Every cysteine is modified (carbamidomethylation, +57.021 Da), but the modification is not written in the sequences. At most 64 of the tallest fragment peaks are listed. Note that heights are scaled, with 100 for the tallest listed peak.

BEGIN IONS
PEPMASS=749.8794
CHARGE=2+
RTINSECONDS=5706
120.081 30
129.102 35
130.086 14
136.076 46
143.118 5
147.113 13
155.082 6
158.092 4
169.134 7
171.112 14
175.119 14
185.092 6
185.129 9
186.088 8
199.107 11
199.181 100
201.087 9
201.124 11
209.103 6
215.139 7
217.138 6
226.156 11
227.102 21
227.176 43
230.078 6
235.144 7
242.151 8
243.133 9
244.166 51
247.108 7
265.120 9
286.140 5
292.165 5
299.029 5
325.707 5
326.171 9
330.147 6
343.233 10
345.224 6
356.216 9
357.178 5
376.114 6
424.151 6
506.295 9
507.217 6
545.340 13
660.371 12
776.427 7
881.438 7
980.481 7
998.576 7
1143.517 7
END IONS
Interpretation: LIEYMEDVYVPK 99%
Modifications: none; Monoisotopic mass: 1497.7425 Da; Precursor error: +1.2 ppm; Matched intensity: 56%; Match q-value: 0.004; Order taken from the database: M5-V8
Annotated peaks:
ion	m/z
y1-H2O	129.102
y1-NH3	130.086
imm Y	136.076
y1	147.113
a2	199.181
int IE-CO	215.139
y2-H2O	226.156
b2	227.176
int IE	243.133
y2	244.166
y3	343.233
b3	356.216
int MED	376.114
int EYM	424.151
y4	506.295
y8	980.481
y9	1143.517

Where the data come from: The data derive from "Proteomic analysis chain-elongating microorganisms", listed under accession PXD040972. Sample details: organism: Clostridium kluyveri-dominated enrichment culture; material: cell pellet; medium: mineral medium. The peptides come from proteins digested with trypsin. Fragment spectra were generated by HCD and measured on Q Exactive.